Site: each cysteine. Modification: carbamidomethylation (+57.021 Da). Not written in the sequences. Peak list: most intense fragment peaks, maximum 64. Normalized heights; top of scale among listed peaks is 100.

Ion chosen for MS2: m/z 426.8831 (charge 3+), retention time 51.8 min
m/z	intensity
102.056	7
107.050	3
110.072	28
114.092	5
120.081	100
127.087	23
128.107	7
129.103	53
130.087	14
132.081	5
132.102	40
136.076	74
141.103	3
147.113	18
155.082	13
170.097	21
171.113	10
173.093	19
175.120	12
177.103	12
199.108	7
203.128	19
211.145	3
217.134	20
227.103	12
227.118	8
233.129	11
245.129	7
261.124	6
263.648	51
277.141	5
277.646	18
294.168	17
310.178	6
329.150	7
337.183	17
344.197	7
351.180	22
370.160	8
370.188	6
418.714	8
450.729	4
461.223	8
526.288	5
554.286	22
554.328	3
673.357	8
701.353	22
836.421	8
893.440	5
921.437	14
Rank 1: RHPYFYGPEL
Confidence: highly likely, 95%
Modifications: none
Theoretical neutral mass: 1277.6193 Da
Matched intensity: 57%
Cleavages seen: 5 of 9
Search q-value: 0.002
From protein: Albumin (ALB, P35747)
Position in protein: 168-177
Neutral mass: 1277.627 Da
Peaks accounted for:
102.056	7	imm. E
107.050	3	?
110.072	28	imm. H
114.092	5	y1-H2O
120.081	100	imm. F
127.087	23	int. GP-CO
128.107	7	?
129.103	53	?
130.087	14	?
132.081	5	?
132.102	40	y1
136.076	74	imm. Y
141.103	3	?
147.113	18	?
155.082	13	int. GP
170.097	21	?
171.113	10	?
173.093	19	?
175.120	12	?
177.103	12	?
199.108	7	int. PE-CO
203.128	19	?
211.145	3	?
217.134	20	?
227.103	12	int. PE
227.118	8	?
233.129	11	int. PY-CO
245.129	7	?
261.124	6	int. PY
263.648	51	?
277.141	5	b2-NH3
277.646	18	b4++
294.168	17	b2
310.178	6	?
329.150	7	?
337.183	17	?
344.197	7	?
351.180	22	b5++
370.160	8	?
370.188	6	?
418.714	8	?
450.729	4	?
461.223	8	b7++
526.288	5	a4
554.286	22	b4
554.328	3	?
673.357	8	a5
701.353	22	b5
836.421	8	?
893.440	5	a7
921.437	14	b7

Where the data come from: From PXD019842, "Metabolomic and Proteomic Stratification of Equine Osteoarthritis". The sample analysed here came from Equus caballus. Sample conditions: material: synovial fluid; extract: ProteoMiner depleted. Digestion: trypsin. Data acquired on Q Exactive.